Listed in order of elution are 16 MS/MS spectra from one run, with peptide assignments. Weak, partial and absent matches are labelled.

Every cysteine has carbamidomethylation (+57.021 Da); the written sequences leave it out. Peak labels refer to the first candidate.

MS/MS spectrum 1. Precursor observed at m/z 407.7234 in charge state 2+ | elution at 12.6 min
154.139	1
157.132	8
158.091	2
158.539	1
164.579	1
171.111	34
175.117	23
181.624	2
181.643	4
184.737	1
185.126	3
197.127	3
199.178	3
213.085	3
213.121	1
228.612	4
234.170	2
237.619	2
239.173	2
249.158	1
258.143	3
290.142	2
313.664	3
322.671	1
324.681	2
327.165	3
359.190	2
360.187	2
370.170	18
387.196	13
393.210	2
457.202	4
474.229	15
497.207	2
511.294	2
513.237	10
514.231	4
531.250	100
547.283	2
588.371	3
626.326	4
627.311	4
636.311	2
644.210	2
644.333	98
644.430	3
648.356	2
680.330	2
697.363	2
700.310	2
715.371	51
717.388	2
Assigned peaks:
175.117,y1+
290.142,y2+
387.196,y3+
474.229,y4+
237.619,y4++
531.250,y5+
644.333,y6+
322.671,y6++
715.371,y7+
171.111,b2+
158.091,y1-NH3+
370.170,y3-NH3+
457.202,y4-NH3+
228.612,y4-H2O++
513.237,y5-H2O+
626.326,y6-H2O+
627.311,y6-NH3+
313.664,y6-H2O++
697.363,y7-H2O+
157.132,internal-AL-CO
185.126,internal-AL
213.085,internal-PD
258.143,internal-LGS
Interpretation: VALGSPDR
Match confidence: 0.99
Error: -2.7 ppm; Backbone bonds with an ion: 7 of 7; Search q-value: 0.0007; Neutral mass: 813.432 Da; Order not shown by the fragments: none

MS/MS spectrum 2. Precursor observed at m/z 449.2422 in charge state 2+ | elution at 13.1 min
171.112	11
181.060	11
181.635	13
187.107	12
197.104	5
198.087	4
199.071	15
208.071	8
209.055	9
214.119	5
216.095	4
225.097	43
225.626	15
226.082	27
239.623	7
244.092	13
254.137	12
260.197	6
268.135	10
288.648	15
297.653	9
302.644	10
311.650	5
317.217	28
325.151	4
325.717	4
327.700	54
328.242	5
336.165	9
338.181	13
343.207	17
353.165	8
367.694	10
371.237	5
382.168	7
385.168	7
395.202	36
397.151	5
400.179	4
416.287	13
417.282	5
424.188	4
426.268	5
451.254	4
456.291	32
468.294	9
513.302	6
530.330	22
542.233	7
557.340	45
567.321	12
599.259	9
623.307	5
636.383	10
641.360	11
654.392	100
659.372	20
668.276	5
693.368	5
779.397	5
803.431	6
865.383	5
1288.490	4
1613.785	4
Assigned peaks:
187.107,y2+
343.207,y3+
456.291,y4+
557.340,y5+
654.392,y6+
327.700,y6++
244.092,b2+
636.383,y6-H2O+
226.082,b2-H2O+
693.368,b6-H2O+
216.095,a2+
371.237,internal-TLR
468.294,internal-PTLR
Interpretation: ENPTLRPA
Match confidence: 0.99
Error: -1.9 ppm; Backbone bonds with an ion: 5 of 7; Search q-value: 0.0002; Neutral mass: 896.470 Da; Order not shown by the fragments: E1-N2, P7-A8

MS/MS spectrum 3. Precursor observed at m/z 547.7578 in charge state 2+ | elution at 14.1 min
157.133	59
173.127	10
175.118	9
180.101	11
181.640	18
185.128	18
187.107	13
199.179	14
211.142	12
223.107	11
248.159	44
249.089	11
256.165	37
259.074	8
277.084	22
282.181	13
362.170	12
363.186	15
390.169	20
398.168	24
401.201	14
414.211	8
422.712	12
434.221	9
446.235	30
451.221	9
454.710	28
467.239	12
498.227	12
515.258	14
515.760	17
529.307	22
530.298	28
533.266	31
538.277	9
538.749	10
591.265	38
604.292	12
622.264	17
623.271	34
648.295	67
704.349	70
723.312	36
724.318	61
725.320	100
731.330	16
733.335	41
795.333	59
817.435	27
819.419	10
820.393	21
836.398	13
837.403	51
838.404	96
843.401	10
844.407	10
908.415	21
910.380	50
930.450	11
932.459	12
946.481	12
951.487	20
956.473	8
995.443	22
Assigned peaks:
175.118,y1+
446.235,y4+
533.266,y5+
648.295,y6+
795.333,y7+
398.168,y7++
908.415,y8+
454.710,y8++
995.443,y9+
498.227,y9++
187.107,b2+
515.258,y5-H2O+
731.330,y7-CH4SO+
422.712,y8-CH4SO++
282.181,b3-H2O+
515.760,prec-CH4SO++
Interpretation: VSLM(+15.99)DSPSSR
Match confidence: 0.99
Error: -5.8 ppm; Backbone bonds with an ion: 7 of 9; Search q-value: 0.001; Neutral mass: 1093.501 Da; Order not shown by the fragments: P7-S9

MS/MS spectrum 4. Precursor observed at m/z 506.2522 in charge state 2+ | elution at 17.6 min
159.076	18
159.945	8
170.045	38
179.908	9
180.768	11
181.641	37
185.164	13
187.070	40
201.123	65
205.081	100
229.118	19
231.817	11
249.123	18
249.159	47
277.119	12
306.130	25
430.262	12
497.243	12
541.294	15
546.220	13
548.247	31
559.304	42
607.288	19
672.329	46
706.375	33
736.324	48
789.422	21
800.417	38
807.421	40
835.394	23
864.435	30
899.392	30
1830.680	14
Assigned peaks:
205.081,y2+
306.130,y3+
430.262,b4+
559.304,b5+
706.375,b6+
807.421,b7+
864.435,b8+
187.070,y2-H2O+
541.294,b5-H2O+
789.422,b7-H2O+
497.243,prec-H2O++
Interpretation: KTTVEFTGE
Match confidence: 0.99
Error: -2.2 ppm; Backbone bonds with an ion: 5 of 8; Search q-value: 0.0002; Neutral mass: 1010.490 Da; Order not shown by the fragments: K1-V4

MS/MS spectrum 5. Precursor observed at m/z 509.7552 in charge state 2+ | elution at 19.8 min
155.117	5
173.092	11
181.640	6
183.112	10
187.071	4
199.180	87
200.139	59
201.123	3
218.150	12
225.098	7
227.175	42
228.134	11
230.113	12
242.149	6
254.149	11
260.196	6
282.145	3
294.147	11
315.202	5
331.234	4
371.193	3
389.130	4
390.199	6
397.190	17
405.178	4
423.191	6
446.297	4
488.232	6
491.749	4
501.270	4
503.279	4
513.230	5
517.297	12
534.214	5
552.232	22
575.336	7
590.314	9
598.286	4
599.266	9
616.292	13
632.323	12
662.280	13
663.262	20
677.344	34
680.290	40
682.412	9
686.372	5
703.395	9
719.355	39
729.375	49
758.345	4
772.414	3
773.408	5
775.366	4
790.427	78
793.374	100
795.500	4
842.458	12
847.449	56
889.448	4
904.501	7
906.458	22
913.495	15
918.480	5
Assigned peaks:
218.150,y2+
331.234,y3+
517.297,y5+
632.323,y6+
719.355,y7+
187.071,b2+
200.139,y2-H2O+
201.123,y2-NH3+
282.145,b3-H2O+
Interpretation: EGISDADIAK
Match confidence: 0.90
Error: -2.0 ppm; Backbone bonds with an ion: 6 of 9; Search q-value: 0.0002; Neutral mass: 1017.496 Da; Order not shown by the fragments: E1-G2, A6-D7, A9-K10

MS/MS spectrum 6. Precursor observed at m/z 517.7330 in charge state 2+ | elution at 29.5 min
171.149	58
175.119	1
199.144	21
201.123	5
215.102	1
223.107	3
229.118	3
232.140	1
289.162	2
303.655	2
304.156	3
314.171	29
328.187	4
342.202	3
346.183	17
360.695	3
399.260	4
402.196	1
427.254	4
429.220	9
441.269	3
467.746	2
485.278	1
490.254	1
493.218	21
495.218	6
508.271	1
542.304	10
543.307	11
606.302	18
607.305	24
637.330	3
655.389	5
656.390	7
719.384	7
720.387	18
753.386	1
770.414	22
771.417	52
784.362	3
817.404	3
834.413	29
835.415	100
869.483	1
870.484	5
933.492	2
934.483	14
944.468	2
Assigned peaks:
175.119,y1+
490.254,y4+
637.330,y5+
784.362,y6+
223.107,a2+
Interpretation: SYM(+15.99)FDSLR
Match confidence: 0.65
Also possible: none of these 0.35
Neutral mass: 1033.451 Da

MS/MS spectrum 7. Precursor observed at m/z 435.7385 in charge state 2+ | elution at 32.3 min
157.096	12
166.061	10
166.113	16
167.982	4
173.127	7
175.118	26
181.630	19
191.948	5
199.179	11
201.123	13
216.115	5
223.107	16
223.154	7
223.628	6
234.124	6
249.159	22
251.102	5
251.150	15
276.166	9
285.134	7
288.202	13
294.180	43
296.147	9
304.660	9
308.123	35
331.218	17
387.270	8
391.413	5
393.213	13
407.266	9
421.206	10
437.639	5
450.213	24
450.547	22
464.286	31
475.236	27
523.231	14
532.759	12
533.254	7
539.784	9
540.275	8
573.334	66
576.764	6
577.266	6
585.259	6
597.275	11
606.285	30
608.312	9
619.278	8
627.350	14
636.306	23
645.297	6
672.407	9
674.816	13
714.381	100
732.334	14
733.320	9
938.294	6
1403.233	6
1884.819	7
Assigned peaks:
294.180,y2+
407.266,y3+
464.286,y4+
627.350,y5+
714.381,y6+
157.096,b2+
308.123,internal-SYG
421.206,internal-SYGI
Interpretation: GVSYGIFK
Match confidence: 0.99
Error: -2.6 ppm; Backbone bonds with an ion: 5 of 7; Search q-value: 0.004; Neutral mass: 869.462 Da; Order not shown by the fragments: G1-V2, F7-K8

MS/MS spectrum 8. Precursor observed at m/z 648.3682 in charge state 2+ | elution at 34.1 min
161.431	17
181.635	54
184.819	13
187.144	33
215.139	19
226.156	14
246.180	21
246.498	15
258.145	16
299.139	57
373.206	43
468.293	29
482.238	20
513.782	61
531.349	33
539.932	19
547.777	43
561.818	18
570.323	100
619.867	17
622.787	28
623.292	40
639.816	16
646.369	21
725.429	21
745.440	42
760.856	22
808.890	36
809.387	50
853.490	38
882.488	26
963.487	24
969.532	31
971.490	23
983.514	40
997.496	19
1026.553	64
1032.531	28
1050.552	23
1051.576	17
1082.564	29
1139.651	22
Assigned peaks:
246.180,y2+
531.349,y5+
646.369,y6+
745.440,y7+
969.532,y9+
1026.553,y10+
513.782,y10++
1139.651,y11+
570.323,y11++
1050.552,b11+
1032.531,b11-H2O+
258.145,internal-IGS
Interpretation: GVIGSHVDALTVK
Match confidence: 0.99
Error: -2.0 ppm; Backbone bonds with an ion: 7 of 12; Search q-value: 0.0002; Neutral mass: 1294.722 Da; Order not shown by the fragments: G1-V2, S5-H6, A9-T11, V12-K13

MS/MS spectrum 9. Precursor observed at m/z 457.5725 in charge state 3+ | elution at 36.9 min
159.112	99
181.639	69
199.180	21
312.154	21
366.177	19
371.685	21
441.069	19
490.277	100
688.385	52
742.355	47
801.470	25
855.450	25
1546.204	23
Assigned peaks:
490.277,y4+
742.355,y6+
371.685,y6++
855.450,y7+
159.112,a2+
366.177,internal-LHD
Interpretation: SVDTILHDPAFR
Match confidence: 0.90
Error: -2.4 ppm; Backbone bonds with an ion: 3 of 11; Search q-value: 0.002; Neutral mass: 1369.696 Da; Order not shown by the fragments: S1-I5, H7-D8, P9-R12

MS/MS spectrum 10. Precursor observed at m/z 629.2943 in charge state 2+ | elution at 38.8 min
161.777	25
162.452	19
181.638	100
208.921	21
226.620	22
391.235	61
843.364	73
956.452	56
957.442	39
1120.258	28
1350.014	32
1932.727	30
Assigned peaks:
391.235,y3+
843.364,y6+
956.452,y7+
Interpretation: SDVICEYPFK
Match confidence: 0.90
Error: -0.5 ppm; Backbone bonds with an ion: 3 of 9; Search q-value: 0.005; Neutral mass: 1256.574 Da; Order not shown by the fragments: S1-V3, C5-Y7, P8-K10

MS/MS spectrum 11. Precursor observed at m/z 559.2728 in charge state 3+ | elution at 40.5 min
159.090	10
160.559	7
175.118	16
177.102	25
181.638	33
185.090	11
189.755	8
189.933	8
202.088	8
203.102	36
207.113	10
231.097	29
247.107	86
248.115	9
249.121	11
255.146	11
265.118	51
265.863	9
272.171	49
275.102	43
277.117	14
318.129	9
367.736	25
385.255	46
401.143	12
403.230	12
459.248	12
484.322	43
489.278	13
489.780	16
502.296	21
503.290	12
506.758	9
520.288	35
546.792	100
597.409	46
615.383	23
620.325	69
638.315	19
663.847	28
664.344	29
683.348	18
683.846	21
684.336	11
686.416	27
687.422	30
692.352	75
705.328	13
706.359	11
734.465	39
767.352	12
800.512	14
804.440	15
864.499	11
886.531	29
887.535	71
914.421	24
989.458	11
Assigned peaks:
175.118,y1+
272.171,y2+
385.255,y3+
484.322,y4+
597.409,y5+
734.465,y6+
367.736,y6++
489.278,y8++
546.792,y9++
620.325,y10++
663.847,y11++
692.352,y12++
255.146,y2-NH3+
683.348,y12-H2O++
275.102,b2-H2O+
265.118,a2+
664.344,y11++ 13C
683.846,y12-H2O++ 13C
Interpretation: EYGSFDNEHLVLPR
Match confidence: 0.99
Error: -2.2 ppm; Backbone bonds with an ion: 11 of 13; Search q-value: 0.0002; Neutral mass: 1674.797 Da; Order not shown by the fragments: E1-Y2, N7-E8

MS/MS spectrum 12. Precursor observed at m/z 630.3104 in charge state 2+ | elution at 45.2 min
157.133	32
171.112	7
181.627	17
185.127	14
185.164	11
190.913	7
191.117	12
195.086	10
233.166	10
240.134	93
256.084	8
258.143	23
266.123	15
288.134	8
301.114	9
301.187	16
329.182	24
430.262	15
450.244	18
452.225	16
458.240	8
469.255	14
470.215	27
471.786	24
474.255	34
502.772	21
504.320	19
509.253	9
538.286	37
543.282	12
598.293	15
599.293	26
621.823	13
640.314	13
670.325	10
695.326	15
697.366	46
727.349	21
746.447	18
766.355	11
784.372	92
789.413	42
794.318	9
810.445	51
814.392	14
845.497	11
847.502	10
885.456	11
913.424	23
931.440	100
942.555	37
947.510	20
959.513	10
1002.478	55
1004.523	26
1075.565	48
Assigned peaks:
470.215,y4+
640.314,y6+
727.349,y7+
784.372,y8+
931.440,y9+
1002.478,y10+
258.143,b3+
329.182,b4+
766.355,y8-H2O+
913.424,y9-H2O+
240.134,b3-H2O+
458.240,b5-H2O+
301.187,a4+
Interpretation: GTVAFGSGLHGWA
Match confidence: 0.99
Error: -2.6 ppm; Backbone bonds with an ion: 6 of 12; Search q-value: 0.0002; Neutral mass: 1258.606 Da; Order not shown by the fragments: G1-V3, G8-L9, H10-A13

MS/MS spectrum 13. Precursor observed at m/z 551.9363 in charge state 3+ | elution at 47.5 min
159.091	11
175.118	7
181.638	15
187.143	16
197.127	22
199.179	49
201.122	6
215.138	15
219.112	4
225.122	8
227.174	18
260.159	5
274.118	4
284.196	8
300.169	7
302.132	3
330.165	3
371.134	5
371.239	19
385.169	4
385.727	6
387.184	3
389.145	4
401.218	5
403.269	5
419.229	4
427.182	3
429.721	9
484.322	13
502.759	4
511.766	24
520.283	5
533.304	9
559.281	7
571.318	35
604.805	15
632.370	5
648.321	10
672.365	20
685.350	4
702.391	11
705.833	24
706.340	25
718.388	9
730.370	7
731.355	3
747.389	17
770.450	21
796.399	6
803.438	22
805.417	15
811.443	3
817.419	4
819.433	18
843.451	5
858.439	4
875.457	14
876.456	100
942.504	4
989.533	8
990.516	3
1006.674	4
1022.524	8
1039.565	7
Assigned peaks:
533.304,y4+
632.370,y5+
875.457,y7+
1022.524,y8+
511.766,y8++
604.805,y9++
648.321,y10++
705.833,y11++
730.370,y6-NH3+
429.721,y7-NH3++
502.759,y8-H2O++
225.122,b2-H2O+
427.182,b4-H2O+
215.138,a2+
330.165,a3+
371.134,internal-DSW-H2O
389.145,internal-DSW
159.091,imm. W
706.340,y11++ 13C
876.456,y7+ 13C
Interpretation: ELDSWFQDVTREK via the M+1 peak
Match confidence: 0.99
Backbone bonds with an ion: 7 of 12; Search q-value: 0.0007; Neutral mass: 1652.787 Da (M+1 peak); Order not shown by the fragments: E1-L2, Q7-D8, T10-K13

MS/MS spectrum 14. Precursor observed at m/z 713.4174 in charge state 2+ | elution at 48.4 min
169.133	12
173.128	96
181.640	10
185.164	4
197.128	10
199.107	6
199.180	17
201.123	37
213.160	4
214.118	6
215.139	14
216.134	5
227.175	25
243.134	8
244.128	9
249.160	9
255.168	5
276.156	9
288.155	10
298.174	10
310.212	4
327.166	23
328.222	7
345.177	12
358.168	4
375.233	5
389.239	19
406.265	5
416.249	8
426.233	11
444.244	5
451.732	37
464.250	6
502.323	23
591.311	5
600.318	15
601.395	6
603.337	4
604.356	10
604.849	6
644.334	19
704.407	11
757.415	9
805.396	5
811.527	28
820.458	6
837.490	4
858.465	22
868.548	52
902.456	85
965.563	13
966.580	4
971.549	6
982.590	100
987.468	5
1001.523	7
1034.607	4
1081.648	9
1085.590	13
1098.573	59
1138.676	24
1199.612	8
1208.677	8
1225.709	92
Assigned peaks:
276.156,y2+
389.239,y3+
502.323,y4+
601.395,y5+
811.527,y7+
406.265,y7++
868.548,y8+
982.590,y9+
1081.648,y10+
1138.676,y11+
1225.709,y12+
201.123,b2+
288.155,b3+
345.177,b4+
444.244,b5+
965.563,y9-NH3+
1208.677,y12-NH3+
604.356,y12-H2O++
604.849,y12-NH3++
327.166,b4-H2O+
426.233,b5-H2O+
173.128,a2+
416.249,a5+
704.407,prec-H2O++
185.164,internal-LV-CO
199.180,internal-IL-CO
213.160,internal-LV
214.118,internal-VN
215.139,internal-LE-CO
227.175,internal-IL
243.134,internal-LE
244.128,internal-VSG
310.212,internal-PLV
358.168,internal-SGVN
Interpretation: TVSGVNGPLVILEK
Match confidence: 0.99
Error: -2.5 ppm; Backbone bonds with an ion: 10 of 13; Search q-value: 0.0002; Neutral mass: 1424.820 Da; Order not shown by the fragments: T1-V2, P8-L9, E13-K14

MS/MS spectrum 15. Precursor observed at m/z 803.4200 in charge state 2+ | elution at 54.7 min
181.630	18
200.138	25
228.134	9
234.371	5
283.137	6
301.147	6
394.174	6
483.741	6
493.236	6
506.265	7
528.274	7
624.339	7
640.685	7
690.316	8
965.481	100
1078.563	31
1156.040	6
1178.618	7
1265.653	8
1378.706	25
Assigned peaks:
506.265,y4+
965.481,y8+
1078.563,y9+
1378.706,y13+
228.134,b2+
528.274,b6+
624.339,b7-NH3+
200.138,a2+
301.147,internal-GGSV
Interpretation: NIGGSVIPTFNPSFR
Match confidence: 0.90
Error: -3.5 ppm; Backbone bonds with an ion: 4 of 14; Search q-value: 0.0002; Neutral mass: 1604.825 Da; Order not shown by the fragments: N1-I2, G3-V6, P8-N11, P12-R15

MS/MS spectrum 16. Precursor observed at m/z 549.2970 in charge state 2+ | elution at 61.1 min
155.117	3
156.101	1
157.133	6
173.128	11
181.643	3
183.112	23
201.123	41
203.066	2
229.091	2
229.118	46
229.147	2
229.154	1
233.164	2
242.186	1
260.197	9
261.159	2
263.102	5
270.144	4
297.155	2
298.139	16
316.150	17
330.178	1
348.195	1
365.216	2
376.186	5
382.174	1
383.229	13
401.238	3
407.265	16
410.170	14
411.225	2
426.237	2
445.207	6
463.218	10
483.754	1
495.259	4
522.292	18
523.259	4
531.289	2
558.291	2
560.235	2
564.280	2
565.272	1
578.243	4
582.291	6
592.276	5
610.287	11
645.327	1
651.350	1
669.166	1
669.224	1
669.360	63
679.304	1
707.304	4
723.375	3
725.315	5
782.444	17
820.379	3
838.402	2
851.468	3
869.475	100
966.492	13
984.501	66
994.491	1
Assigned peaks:
260.197,y2+
407.265,y3+
522.292,y4+
669.360,y5+
782.444,y6+
869.475,y7+
984.501,y8+
229.118,b2+
316.150,b3+
838.402,b7+
242.186,y2-H2O+
651.350,y5-H2O+
851.468,y7-H2O+
426.237,y7-H2O++
966.492,y8-H2O+
483.754,y8-H2O++
298.139,b3-H2O+
411.225,b4-H2O+
558.291,b5-H2O+
820.379,b7-H2O+
201.123,a2+
203.066,internal-DS
233.164,internal-LF-CO
261.159,internal-LF
263.102,internal-FD
376.186,internal-LFD
410.170,internal-FDF
463.218,internal-DSLF
Interpretation: LDSLFDFIK
Match confidence: 0.99
Error: -0.9 ppm; Backbone bonds with an ion: 7 of 8; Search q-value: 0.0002; Neutral mass: 1096.579 Da; Order not shown by the fragments: I8-K9

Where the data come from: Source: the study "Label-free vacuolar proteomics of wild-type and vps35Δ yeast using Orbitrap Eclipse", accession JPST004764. The sample material stems from Saccharomyces cerevisiae. Digestion protease: trypsin. Instrument and fragmentation method: Orbitrap Eclipse, HCD.